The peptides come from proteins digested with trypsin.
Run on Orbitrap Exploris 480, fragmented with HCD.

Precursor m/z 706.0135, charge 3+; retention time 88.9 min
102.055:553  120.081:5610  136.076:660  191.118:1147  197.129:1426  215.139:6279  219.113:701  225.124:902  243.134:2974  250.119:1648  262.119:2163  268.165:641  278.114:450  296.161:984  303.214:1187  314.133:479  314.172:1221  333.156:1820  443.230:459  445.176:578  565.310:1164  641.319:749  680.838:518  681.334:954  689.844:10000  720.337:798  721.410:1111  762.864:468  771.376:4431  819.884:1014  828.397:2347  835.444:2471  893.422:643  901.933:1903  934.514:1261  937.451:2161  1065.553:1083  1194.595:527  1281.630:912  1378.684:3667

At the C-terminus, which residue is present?
Lysine (K)

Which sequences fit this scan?
ELAFNYPSEMVNGVFDRK
ID confidence: 99%

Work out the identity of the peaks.
a1+ = 102.055 | Imm-F = 120.081 | Imm-Y = 136.076 | internal AF-CO = 191.118 | a2+ = 215.139 | internal AF = 219.113 | b2-H2O+ = 225.124 | b2+ = 243.134 | internal NY-CO = 250.119 | internal FN = 262.119 | internal NY = 278.114 | b3-H2O+ = 296.161 | y2+ = 303.214 | internal PSE = 314.133 | b3+ = 314.172 | internal AFN = 333.156 | b4-H2O+ = 443.230 | internal PSEM = 445.176 | y4+ = 565.310 | y11++ = 641.319 | y12-H2O++ = 680.838 | y12-NH3++ = 681.334 | y12++ = 689.844 | b6-H2O+ = 720.337 | y13-NH3++ = 762.864 | y13++ = 771.376 | y14-NH3++ = 819.884 | y14++ = 828.397 | y7+ = 835.444 | y15-NH3++ = 893.422 | y15++ = 901.933 | y8+ = 934.514 | y16++ = 937.451 | y9+ = 1065.553 | y10+ = 1194.595 | y11+ = 1281.630 | y12+ = 1378.684

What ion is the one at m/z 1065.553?
m/z 1065.553 is labelled y9+, which refers to the last 9 residues (MVNGVFDRK), charge 1+.

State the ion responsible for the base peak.
m/z 689.844 is due to y12++, that is, the last 12 residues (PSEMVNGVFDRK), charge 2+.

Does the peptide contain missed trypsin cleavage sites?
The missed-cleavage count is 1, with no cut after R17.

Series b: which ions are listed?
b2 and b3.